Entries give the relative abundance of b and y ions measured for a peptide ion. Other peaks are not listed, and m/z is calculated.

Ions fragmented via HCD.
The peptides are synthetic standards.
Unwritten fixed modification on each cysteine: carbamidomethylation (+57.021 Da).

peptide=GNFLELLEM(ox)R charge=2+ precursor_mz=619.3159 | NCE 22
172.0717 33 b2
175.1190 8 y1
319.1401 94 b3
322.1544 19 y2
403.7075 1 y6^2
432.2242 35 b4
451.1969 73 y3
460.2495 6 y7^2
533.7837 41 y8^2
561.2667 25 b5
564.2810 69 y4
590.8052 3 y9^2
674.3508 20 b6
677.3651 73 y5
787.4349 12 b7
806.4077 100 y6
916.4775 3 b8
919.4918 41 y7
1063.5128 2 b9
1066.5602 9 y8

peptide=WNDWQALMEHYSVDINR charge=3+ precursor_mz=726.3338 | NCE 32
175.1190 14 y1
289.1619 9 y2
301.1295 27 b2
402.2459 55 y3
416.1565 34 b3
502.2514 36 y8^2
517.2729 29 y4
566.7727 12 y9^2
602.2358 7 b4
616.3413 14 y5
632.2930 39 y10^2
688.8350 41 y11^2
703.3734 75 y6
724.3536 100 y12^2
788.3828 38 y13^2
866.4366 77 y7
881.4225 41 y14^2
914.4155 2 b7
938.9360 52 y15^2
995.9575 36 y16^2
1001.9412 5 b16^2
1003.4955 46 y8
1132.5382 34 y9
1174.4987 2 b9
1263.5786 32 y10
1376.6627 12 y11
1447.6998 12 y12

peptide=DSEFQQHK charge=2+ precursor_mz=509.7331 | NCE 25
147.1128 34 y1
203.0663 32 b2
284.1717 22 y2
332.1089 37 b3
344.1823 16 y5^2
408.7036 47 y6^2
412.2303 20 y3
452.2196 100 y7^2
540.2889 36 y4
687.3573 95 y5
816.3999 47 y6
872.3533 16 b7

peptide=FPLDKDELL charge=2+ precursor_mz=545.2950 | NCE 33
132.1019 64 y1
245.1284 28 b2
245.1860 22 y2
358.2125 7 b3
423.2056 8 b7^2
471.7608 100 y8^2
473.2395 10 b4
479.7477 5 b8^2
617.3505 9 y5
716.3614 15 b6
732.3774 40 y6
845.4615 78 y7
942.5142 29 y8
958.4880 20 b8

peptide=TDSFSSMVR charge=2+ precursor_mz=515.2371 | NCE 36
175.1190 29 y1
217.0819 62 b2
274.1874 5 y2
304.1139 11 b3
405.2278 8 y3
492.2599 24 y4
579.2919 93 y5
726.3604 35 y6
813.3923 100 y7
928.4193 18 y8

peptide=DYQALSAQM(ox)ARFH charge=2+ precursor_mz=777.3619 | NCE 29
156.0768 24 y1
279.0975 26 b2
303.1452 12 y2
407.1561 70 b3
459.2463 12 y3
478.1932 92 b4
482.2269 5 y8^2
530.2834 14 y4
538.7689 11 y9^2
574.2875 11 y10^2
591.2773 17 b5
638.3168 18 y11^2
677.3188 14 y5
678.3093 9 b6
719.8484 9 y12^2
749.3464 2 b7
805.3774 23 y6
876.4145 33 y7
877.4050 9 b8
963.4465 100 y8
1076.5305 47 y9
1147.5677 42 y10
1251.5786 6 b11
1275.6262 5 y11
1398.6471 9 b12

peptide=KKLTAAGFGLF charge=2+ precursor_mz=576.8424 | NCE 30
166.0863 100 y1
257.1972 8 b2
279.1703 25 y2
336.1918 5 y3
370.2813 9 b3
409.2502 2 b8^2
437.7609 24 b9^2
471.3289 8 b4
483.2602 3 y4
494.3029 45 b10^2
542.3661 11 b5
611.3188 3 y6
613.4032 18 b6
670.4246 13 b7
682.3559 2 y7
817.4930 26 b8
874.5145 99 b9
896.4876 2 y9
987.5986 56 b10
1024.5826 3 y10

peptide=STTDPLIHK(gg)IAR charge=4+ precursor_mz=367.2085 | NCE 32
175.1190 22 y1
189.0870 61 b2
246.1561 26 y2
301.1927 2 y4^2
354.5575 21 y8^3
359.2401 51 y3
369.7221 100 y5^2
405.1616 11 b4
426.2641 38 y6^2
482.8062 24 y7^2
502.2144 6 b5
531.3325 58 y8^2
588.8460 5 y9^2
601.3780 75 y4
646.3539 3 b11^2
738.4370 89 y5
851.5210 51 y6
964.6050 13 y7

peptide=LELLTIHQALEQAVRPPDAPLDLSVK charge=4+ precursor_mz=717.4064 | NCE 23
147.1128 1 y1
243.1339 67 b2
356.2180 20 b3
386.2342 5 y7^2
410.7500 1 b7^2
446.2973 4 y4
469.3021 4 b4
474.7793 2 b8^2
510.2979 10 b9^2
535.9702 3 y15^3
566.8398 5 b10^2
570.3497 2 b5
576.3190 3 y11^2
578.9843 3 y16^3
616.6790 2 y17^3
631.3611 8 b11^2
640.3581 2 y18^3
654.3695 8 y12^2
683.0443 1 y19^3
695.3904 6 b12^2
703.9037 24 y13^2
728.7306 9 y20^3
730.9090 7 b13^2
739.4223 23 y14^2
766.4252 8 y21^3
771.4611 3 y7
800.1078 30 y22^3
803.4516 32 y15^2
820.4927 1 b7
837.8025 40 y23^3
842.4982 3 y8
858.4938 2 b15^2
867.9729 23 y16^2
875.4972 100 y24^3
907.5042 1 b25^3
918.5114 15 y25^3
924.5149 6 y17^2
960.0334 3 y18^2
1019.5884 8 b9
1024.0627 3 y19^2
1048.5786 3 b19^2
1092.5922 2 y20^2
1132.6725 4 b10
1151.6306 1 y11
1261.7151 2 b11

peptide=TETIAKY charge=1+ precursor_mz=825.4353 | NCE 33
231.0975 54 b2
310.1761 55 y2
332.1452 100 b3
381.2133 41 y3
445.2293 19 b4
494.2973 8 y4
516.2664 14 b5
595.3450 9 y5
644.3614 3 b6

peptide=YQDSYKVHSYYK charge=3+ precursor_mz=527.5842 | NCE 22
147.1128 3 y1
292.1292 23 b2
349.1689 3 y5^2
407.1561 3 b3
473.2395 4 y3
511.2405 3 b8^2
544.2822 1 y8^2
560.2715 4 y4
587.7982 9 y9^2
645.3117 100 y10^2
697.3304 3 y5
709.3409 22 y11^2
717.8199 4 b11^2

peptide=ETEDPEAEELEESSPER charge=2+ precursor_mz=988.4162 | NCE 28
175.1190 6 y1
231.0975 8 b2
304.1616 1 y2
360.1401 5 b3
401.2143 33 y3
475.1671 20 b4
488.2463 24 y4
572.2198 3 b5
575.2784 29 y5
701.2625 9 b6
704.3210 34 y6
751.3363 100 y13^2
772.2996 18 b7
808.8497 9 y14^2
833.3635 45 y7
873.3710 5 y15^2
901.3422 12 b8
923.8949 2 y16^2
946.4476 33 y8
1030.3848 9 b9
1075.4902 44 y9
1143.4688 6 b10
1204.5328 44 y10
1272.5114 5 b11
1275.5699 36 y11
1401.5540 3 b12
1404.6125 8 y12
1488.5861 1 b13
1501.6653 52 y13
1616.6923 9 y14

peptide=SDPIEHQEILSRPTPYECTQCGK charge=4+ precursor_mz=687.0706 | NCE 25
203.0663 27 b2
364.1649 2 y3
377.1545 5 y6^2
492.2235 2 y4
571.7339 2 y9^2
593.2712 8 y5
735.3456 2 y18^3
753.3018 12 y6
778.3598 6 y19^3
792.3507 6 y13^2
802.4073 5 b14^2
816.0545 6 y20^3
848.4054 100 y21^3
848.8927 11 y14^2
882.3444 5 y7
886.7477 3 y22^3
905.4348 6 y15^2
932.4654 6 b16^2
936.4058 2 b8
969.9561 3 y16^2
996.9867 3 b17^2
1033.9854 2 y17^2

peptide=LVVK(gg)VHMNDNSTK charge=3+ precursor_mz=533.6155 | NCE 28
147.1128 1 y1
213.1598 13 b2
248.1605 1 y2
449.2354 2 y4
473.7060 2 y8^2
523.2402 3 y9^2
644.3091 17 y10^2
678.3053 2 y6
693.8433 100 y11^2
743.3776 19 y12^2
809.3458 3 y7
946.4047 5 y8
1045.4731 4 y9